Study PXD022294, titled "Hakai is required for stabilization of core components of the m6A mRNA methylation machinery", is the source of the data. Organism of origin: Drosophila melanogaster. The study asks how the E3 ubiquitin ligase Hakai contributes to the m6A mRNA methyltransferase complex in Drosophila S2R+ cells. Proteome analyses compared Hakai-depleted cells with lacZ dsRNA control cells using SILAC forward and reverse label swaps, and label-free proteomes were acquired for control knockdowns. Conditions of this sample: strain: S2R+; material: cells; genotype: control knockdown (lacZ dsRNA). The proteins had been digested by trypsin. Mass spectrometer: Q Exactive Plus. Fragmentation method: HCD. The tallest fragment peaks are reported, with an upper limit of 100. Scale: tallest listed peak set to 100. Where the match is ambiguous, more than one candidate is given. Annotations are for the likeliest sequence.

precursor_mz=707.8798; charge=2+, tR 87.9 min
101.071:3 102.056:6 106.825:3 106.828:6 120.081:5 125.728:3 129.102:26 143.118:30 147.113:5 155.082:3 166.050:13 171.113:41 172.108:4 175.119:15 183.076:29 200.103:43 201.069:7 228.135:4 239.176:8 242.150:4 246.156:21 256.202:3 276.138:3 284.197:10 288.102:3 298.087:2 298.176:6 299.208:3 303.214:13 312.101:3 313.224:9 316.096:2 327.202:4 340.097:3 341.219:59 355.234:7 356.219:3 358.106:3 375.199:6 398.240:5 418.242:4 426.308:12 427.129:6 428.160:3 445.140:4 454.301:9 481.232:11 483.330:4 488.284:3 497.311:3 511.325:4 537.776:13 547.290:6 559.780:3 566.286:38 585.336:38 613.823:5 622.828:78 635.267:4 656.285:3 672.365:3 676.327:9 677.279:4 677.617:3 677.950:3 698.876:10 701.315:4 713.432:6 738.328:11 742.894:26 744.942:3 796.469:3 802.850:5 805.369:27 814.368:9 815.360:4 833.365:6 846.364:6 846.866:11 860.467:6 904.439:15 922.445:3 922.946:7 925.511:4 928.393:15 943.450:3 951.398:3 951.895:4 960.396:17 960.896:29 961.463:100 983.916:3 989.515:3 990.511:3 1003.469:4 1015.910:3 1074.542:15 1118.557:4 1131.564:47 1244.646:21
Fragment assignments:
102.056	E immonium
129.102	y1-H2O
143.118	a2
147.113	y1
171.113	b2
228.135	internal-GIG
256.202	a3
284.197	b3
303.214	y2
313.224	a4
327.202	internal-GIGV
341.219	b4
418.242	y3
426.308	a5
454.301	b5
481.232	y8 2+
483.330	a6
511.325	b6
537.776	y9 2+
566.286	y10 2+
613.823	y11-H2O 2+
622.828	y11 2+
672.365	y12 2+
676.327	y5
698.876	parent-H2O 2+
805.369	y6
904.439	y7
943.450	y8-H2O
961.463	y8
1074.542	y9
1131.564	y10
1244.646	y11
Assignment: AVIGIGVEEEDRK (prob. 99%)
Modifications: none
Monoisotopic mass: 1413.7464 Da
Error: -0.9 ppm
Matched intensity: 56%
Precursor neutral mass: 1413.745 Da
Order not fixed by the main ion series: none
Further peaks fit a co-eluting peptide: AQC(+125.05)SEC(+125.05)EEEM(+15.99)KPIEAR, 3+, precursor 706.96. Ions: y1 175.119, b2 200.103, y2 246.156, y3 375.199, b3 428.160, y4 488.284, y5 585.336, y6 713.432, y7 860.467, y8 989.515, y9 1118.557